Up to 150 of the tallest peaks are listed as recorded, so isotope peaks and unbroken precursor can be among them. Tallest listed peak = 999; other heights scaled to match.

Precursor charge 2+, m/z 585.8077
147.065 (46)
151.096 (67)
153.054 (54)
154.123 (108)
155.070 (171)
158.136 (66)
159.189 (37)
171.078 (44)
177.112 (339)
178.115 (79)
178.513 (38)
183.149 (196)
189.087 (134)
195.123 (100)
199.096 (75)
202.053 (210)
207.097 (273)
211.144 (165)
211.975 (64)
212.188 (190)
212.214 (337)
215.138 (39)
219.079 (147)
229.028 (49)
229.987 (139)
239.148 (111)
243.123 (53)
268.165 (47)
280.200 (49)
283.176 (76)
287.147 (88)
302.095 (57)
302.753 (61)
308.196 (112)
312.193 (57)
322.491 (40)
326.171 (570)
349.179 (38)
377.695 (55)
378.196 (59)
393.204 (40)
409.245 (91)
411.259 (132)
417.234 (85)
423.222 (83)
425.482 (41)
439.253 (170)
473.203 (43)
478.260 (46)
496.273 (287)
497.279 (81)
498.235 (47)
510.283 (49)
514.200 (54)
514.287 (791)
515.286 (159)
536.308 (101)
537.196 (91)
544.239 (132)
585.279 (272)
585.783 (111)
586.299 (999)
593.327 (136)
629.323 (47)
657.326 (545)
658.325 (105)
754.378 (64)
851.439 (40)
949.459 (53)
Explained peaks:
ion	m/z
y(2)-H2O	189.087
y(2)	207.097
b(2)	219.079
internal-IPP	308.196
internal-PLT	312.193
internal-PLD	326.171
internal-PPLT	409.245
y(4)	417.234
internal-DIPP	423.222
internal-PLDI	439.253
internal-M[Oxidation]PLD	473.203
y(5)-H2O	496.273
y(5)-H2O iso1	497.279
y(5)	514.287
y(5) iso1	515.286
internal-PLDIP	536.308
b(5)	544.239
b(6)-CH4SO	593.327
b(6)	657.326
b(6) iso1	658.325
b(7)	754.378
b(8)	851.439
ID: AM[Oxidation]PLDIPPLTS
Est. probability: 99%
Not ruled out: none close
Molecular formula: C52H87N11O17S
Monoisotopic mass: 1169.6002 Da
Explained intensity: 44%
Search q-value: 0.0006
Protein: Uncharacterized protein (CHLRE_03g183050v5, A8JH76)

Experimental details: Organism: Chlamydomonas reinhardtii. Cell lysis, protein N-termini and lysines butyrylated with light (wild type) or heavy 13C4 (mutant) NHS-butyrate, 1:1 mixing, ArgC-like trypsin digestion, SCX N-terminal peptide enrichment, methionine oxidation; nanoLC C18, Q Exactive HF DDA top-8. Conditions of this sample: material: cells; extract: N-terminal peptides enriched by strong cation exchange; mix: wild type (light label) and metacaspase mutant (heavy label). Digestion protease: trypsin. Fragmentation by HCD; spectra measured on Q Exactive HF.